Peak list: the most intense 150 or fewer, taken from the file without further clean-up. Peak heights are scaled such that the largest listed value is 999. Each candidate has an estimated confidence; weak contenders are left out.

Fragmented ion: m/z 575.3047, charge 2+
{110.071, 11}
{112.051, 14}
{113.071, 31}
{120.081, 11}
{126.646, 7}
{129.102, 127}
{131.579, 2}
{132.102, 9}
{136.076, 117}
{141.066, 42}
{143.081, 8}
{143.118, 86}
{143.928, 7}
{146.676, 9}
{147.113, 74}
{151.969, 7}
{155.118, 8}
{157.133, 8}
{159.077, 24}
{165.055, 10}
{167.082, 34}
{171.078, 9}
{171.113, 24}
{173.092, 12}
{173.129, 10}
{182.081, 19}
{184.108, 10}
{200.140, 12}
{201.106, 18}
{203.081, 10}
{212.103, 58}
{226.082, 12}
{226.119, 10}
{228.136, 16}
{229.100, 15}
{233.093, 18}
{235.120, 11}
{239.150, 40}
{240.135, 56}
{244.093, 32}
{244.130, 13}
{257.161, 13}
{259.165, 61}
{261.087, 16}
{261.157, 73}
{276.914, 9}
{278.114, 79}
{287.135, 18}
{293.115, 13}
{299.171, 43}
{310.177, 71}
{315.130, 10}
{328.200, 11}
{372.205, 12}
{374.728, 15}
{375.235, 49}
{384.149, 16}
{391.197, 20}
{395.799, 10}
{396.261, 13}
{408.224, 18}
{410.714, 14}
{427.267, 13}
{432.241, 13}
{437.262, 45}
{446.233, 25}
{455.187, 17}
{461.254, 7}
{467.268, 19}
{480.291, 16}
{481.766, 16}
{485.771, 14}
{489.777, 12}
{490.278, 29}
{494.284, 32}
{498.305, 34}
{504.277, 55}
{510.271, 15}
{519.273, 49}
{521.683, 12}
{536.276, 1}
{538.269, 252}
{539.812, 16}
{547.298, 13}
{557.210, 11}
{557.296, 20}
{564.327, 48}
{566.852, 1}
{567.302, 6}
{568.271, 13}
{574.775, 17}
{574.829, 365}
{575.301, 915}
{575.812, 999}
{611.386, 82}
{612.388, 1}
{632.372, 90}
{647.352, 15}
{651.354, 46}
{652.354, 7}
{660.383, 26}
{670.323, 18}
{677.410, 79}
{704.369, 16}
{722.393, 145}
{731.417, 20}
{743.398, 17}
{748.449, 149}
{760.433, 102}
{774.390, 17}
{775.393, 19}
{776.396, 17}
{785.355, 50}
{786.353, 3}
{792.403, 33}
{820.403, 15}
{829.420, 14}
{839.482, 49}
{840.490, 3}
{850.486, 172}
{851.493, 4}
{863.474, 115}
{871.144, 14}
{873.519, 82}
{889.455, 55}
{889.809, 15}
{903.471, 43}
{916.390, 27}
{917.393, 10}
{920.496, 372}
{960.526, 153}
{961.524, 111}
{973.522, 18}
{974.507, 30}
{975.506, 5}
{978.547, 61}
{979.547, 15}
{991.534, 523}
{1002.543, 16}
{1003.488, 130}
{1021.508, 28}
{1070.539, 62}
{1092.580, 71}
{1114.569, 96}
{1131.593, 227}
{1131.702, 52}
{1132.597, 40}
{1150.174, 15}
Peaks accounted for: 575.301 (p++), 991.534 (y9+), 920.496 (y8+), 748.449 (y6+), 1003.488 (b10+), 129.102 (y1-H2O+), 863.474 (y7+), 677.410 (y5+), 147.113 (y1+), 261.157 (y2+), 1092.580 (y10+), 212.103 (b3-H2O+), 889.455 (b9+), 564.327 (y4+), 903.471 (y8-NH3+), 141.066 (b2-H2O+), 244.093 (int. AGD), 974.507 (y9-NH3+), 660.383 (y5-NH3+), 159.077 (b2+), 731.417 (y6-NH3+), 391.197 (y3-NH3+), 973.522 (y9-H2O+), 408.224 (y3+), 287.135 (b4+), 455.187 (b6-H2O+), 384.149 (b5-H2O+), 374.728 (y6++), 244.130 (y2-NH3+), 432.241 (y7++), 568.271 (b7-H2O+), 547.298 (y4-NH3+), 173.092 (int. TA), 120.081 (imm(F)), 315.130 (int. AGDA), 975.506 (a10+)
Proposed sequence: GTAGDALRFNK (secure)
Modified residues: none
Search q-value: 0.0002
Protein's organism: Homo sapiens
Measured neutral mass: 1148.595 Da
Probable second peptide in the scan: AVQKAIPMYK (2+), giving 171.113 (b2+), 299.171 (b3+), 310.177 (y2+), 427.267 (b4+), 498.305 (b5+), 538.269 (y4+), 611.386 (b6+), 651.354 (y5+), 722.393 (y6+), 839.482 (b8+), 850.486 (y7+), 978.547 (y8+), 1002.543 (b9+)

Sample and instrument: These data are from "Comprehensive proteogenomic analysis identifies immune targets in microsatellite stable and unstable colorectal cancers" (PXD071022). The sample was obtained from Homo sapiens. Conditions of this sample: material: primary tumor tissue (colon); clinical group: gastrointestinal stromal tumor; extract: HLA class I peptides (W6/32 immunoprecipitation). Enzyme field: none; sample not digested. Acquired on Orbitrap Ascend.